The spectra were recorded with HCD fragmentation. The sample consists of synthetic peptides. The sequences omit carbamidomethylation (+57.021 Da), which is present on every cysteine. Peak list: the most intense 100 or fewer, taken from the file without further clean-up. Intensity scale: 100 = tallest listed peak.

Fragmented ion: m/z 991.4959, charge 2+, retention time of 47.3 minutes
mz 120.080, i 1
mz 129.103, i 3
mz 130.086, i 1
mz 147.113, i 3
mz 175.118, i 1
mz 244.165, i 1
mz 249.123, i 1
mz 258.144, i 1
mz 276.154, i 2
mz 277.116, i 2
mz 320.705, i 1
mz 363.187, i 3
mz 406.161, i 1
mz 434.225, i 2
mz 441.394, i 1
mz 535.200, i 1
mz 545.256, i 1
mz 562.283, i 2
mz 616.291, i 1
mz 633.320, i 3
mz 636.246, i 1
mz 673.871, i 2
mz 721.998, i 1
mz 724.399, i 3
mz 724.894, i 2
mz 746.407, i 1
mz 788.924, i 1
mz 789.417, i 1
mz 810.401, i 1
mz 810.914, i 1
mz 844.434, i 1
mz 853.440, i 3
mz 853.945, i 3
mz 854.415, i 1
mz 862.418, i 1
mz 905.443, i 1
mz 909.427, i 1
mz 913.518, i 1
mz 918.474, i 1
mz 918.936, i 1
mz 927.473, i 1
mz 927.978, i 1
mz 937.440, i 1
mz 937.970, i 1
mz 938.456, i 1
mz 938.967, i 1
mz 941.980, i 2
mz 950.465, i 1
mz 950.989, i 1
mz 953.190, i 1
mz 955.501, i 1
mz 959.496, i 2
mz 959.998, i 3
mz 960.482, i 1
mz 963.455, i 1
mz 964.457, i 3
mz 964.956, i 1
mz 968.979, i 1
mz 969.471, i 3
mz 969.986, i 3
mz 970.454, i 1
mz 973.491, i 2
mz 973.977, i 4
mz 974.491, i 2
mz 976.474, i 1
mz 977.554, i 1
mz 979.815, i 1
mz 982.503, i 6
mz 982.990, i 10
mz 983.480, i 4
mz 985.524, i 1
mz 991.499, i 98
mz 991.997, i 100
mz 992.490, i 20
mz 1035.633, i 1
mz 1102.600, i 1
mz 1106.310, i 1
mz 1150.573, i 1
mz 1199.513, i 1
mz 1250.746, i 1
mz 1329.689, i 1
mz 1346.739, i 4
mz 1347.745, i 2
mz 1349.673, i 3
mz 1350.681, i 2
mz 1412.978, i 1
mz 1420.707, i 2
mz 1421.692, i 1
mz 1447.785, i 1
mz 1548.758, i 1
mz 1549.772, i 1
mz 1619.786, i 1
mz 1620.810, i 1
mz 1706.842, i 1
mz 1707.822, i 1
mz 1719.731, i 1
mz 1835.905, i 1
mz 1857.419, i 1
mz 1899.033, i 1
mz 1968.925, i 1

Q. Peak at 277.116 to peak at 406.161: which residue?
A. The peaks are 129.045 apart, matching glutamate (E) with residue mass 129.043.

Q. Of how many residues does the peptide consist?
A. Length: 17 residues.

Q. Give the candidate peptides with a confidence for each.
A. FEEETPFSRLIAQASEK
Estimated confidence: 99%

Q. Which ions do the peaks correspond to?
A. 120.08 (imm. F), 129.10 (y1-H2O), 130.09 (y1-NH3), 147.11 (y1), 249.12 (a2), 258.14 (y2-H2O), 276.15 (y2), 277.12 (b2), 363.19 (y3), 406.16 (b3), 434.23 (y4), 535.20 (b4), 545.26 (y5-NH3), 562.28 (y5), 616.29 (y6-NH3), 633.32 (y6), 636.25 (b5), 673.87 (y12²⁺), 724.40 (y13²⁺), 724.89 (y13²⁺ 13C), 746.41 (y7), 788.92 (y14²⁺), 810.40 (b14²⁺), 844.43 (y15-H2O²⁺), 853.44 (y15²⁺), 853.95 (y15²⁺ 13C), 909.43 (b16-H2O²⁺), 982.50 (p-H2O²⁺), 982.99 (p-NH3²⁺), 991.50 (p²⁺), 992.00 (p²⁺ 13C), 992.49 (p²⁺ 13C2), 1102.60 (y10), 1329.69 (y12-NH3), 1346.74 (y12), 1347.75 (y12 13C), 1349.67 (b11), 1350.68 (b11 13C), 1420.71 (b12), 1447.79 (y13), 1548.76 (b13), 1549.77 (b13 13C), 1619.79 (b14), 1706.84 (b15), 1835.91 (b16)

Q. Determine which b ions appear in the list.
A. b2, b3, b4, b5, b11, b12, b13, b14, b15 and b16.

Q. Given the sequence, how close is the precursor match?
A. The calculated m/z comes out at 991.4969, for an error of -1.0 ppm.